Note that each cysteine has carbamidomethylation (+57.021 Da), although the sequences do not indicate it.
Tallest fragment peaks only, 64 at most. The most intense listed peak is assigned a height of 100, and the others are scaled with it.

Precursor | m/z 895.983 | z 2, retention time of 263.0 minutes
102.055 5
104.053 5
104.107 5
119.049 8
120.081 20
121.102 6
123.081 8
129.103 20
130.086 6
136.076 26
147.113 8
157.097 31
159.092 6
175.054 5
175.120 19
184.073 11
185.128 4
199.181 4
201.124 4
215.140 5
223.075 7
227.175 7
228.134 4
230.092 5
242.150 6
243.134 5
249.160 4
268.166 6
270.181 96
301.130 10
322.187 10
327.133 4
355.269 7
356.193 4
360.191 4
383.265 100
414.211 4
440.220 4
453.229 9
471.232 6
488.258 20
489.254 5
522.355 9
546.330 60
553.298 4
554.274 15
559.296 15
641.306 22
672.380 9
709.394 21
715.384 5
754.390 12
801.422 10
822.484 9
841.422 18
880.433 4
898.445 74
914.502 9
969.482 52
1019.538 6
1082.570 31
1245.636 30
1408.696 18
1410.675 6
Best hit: (+43.01)-ILLYYIAGSLSTMFR (very strong)
Mods: carbamylation on the N-terminus | Formula: C84H131N19O22S | Calculated mass: 1789.9437 Da | Explained intensity: 77% | Backbone bonds with an ion: 14 of 14 | Protein: Histone acetyltransferase type B catalytic subunit (HAT1, O14929) | Observed mass: 1789.951 Da
Peaks accounted for: b3 = 383.265, b2 = 270.181, y8 = 898.445, b4 = 546.330, y9 = 969.482, b1 = 157.097, y10 = 1082.570, y11 = 1245.636, imm Y = 136.076, y5 = 641.306, b5 = 709.394, a1 = 129.103, imm F = 120.081, y1 = 175.120, y7 = 841.422, y12 = 1408.696, y4 = 554.274, y6 = 754.390, y2 = 322.187, y3 = 453.229, b6 = 822.484, internal LL = 227.175, a3 = 355.269, internal IAG = 242.150, imm M = 104.053, internal LYY = 440.220, y8-H2O = 880.433, internal IA = 185.128, internal SL = 201.124, internal LL-CO = 199.181, internal YY = 327.133

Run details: The sample derives from Homo sapiens. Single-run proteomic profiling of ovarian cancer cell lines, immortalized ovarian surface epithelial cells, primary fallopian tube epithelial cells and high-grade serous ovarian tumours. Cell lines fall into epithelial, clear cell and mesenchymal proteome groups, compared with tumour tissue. Conditions of this sample: material: cell line; strain: SNU119. Enzymatic digestion was performed using trypsin. Fragmented using HCD.